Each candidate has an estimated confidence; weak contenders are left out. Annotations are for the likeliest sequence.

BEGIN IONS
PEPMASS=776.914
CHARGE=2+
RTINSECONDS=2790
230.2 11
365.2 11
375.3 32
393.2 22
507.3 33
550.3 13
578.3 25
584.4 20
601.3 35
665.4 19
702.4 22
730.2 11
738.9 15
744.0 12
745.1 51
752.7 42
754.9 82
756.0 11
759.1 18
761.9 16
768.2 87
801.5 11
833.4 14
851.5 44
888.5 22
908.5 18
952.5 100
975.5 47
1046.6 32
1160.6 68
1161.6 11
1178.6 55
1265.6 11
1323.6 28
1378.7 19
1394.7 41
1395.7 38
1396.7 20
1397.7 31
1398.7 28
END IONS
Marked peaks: {"375.3": "y3", "601.3": "y5", "702.4": "y6", "801.5": "y7", "888.5": "y8", "975.5": "y9", "1046.6": "y10", "1160.6": "y11", "393.2": "b1", "507.3": "b2", "578.3": "b3", "665.4": "b4", "851.5": "b6", "952.5": "b7", "1178.6": "b9", "1265.6": "b10", "1378.7": "b11", "584.4": "y5-NH3", "833.4": "b6-H2O", "365.2": "a1", "550.3": "a3", "768.2": "precursor-H2O++"}
Match: (+229.16)-YNASSVTPESLR
Match probability: 99%
Mods: a TMT 6/10/11-plex tag on the N-terminus
Matched intensity: 60%
From protein: Copper-transporting ATPase 1 (ATP7A, Q04656)
Protein positions: 321-332
Protein's organism: Homo sapiens
Precursor neutral mass: 1551.813 Da
Residues whose order the peaks leave open: P8-E9

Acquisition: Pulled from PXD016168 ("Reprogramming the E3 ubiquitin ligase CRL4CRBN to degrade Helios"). The sample is from Homo sapiens. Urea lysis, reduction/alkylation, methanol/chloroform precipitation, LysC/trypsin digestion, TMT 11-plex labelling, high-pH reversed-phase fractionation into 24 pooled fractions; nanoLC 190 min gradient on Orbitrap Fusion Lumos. Experimental condition: run type: fraction series; strain: Jurkat; material: cells; health: T-cell acute lymphoblastic leukemia cell line; time: 4 hours; tmt channels: vehicle (DMSO) x3, ALV1 1 µM, ALV2 1 µM; fraction: 4. The proteins were cleaved with trypsin. The fragmentation method was CID, and the measurements were made on Orbitrap Fusion Lumos. Fragment tolerance: 0.5 m/z.